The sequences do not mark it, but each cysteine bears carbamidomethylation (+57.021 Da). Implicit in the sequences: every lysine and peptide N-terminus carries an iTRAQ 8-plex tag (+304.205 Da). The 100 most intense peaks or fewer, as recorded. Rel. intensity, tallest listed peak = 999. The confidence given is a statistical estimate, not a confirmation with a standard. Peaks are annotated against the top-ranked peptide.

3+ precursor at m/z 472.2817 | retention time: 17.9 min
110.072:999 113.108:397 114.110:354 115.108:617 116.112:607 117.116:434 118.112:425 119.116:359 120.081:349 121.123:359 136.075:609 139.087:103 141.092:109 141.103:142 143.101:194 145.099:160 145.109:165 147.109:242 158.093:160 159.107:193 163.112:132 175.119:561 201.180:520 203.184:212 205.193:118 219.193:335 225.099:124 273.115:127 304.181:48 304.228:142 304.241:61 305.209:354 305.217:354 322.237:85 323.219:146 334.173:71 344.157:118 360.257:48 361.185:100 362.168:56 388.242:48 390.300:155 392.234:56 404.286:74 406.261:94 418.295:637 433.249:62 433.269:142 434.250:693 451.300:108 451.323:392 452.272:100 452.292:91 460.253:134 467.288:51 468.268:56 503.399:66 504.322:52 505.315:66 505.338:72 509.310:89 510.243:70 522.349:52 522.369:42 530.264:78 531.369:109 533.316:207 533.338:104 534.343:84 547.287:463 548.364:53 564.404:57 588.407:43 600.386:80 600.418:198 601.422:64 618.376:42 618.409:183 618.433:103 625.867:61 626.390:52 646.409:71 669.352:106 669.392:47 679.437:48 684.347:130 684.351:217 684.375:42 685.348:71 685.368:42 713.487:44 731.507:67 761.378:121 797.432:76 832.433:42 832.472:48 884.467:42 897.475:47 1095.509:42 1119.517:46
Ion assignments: 110.07: imm H; 113.11: reporter ion; 114.11: reporter ion; 115.11: reporter ion; 116.11: reporter ion; 117.12: reporter ion; 118.11: reporter ion; 119.12: reporter ion; 121.12: reporter ion; 158.09: y1-NH3; 175.12: y1; 273.12: y2-NH3; 344.16: y3-NH3; 361.19: y3; 390.30: a1; 418.30: b1; 460.25: y4; 530.26: y5-NH3; 547.29: y5; 618.41: b3; 684.35: y6; 685.35: y6 iso1; 713.49: b4-H2O; 731.51: b4; 797.43: y7; 884.47: y8
Proposed sequence: LLSLHSVADR (near certain)
Elemental formula: C55[13C]7H107N18[15N]O18
Precursor mass error: -1.0 ppm
Share of listed intensity explained: 44%
Cleavages seen: 8 of 9

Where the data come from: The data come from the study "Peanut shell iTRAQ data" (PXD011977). The sample was prepared from Arachis hypogaea. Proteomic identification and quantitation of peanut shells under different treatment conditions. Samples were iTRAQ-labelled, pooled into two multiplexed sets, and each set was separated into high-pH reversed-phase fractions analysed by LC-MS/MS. Sample conditions: run type: fraction series; material: shell; extract: high-pH reversed-phase peptide fraction; itraq channels: mixed treatment conditions. The sample was digested using trypsin. Measurements were performed with TripleTOF 5600 as the instrument.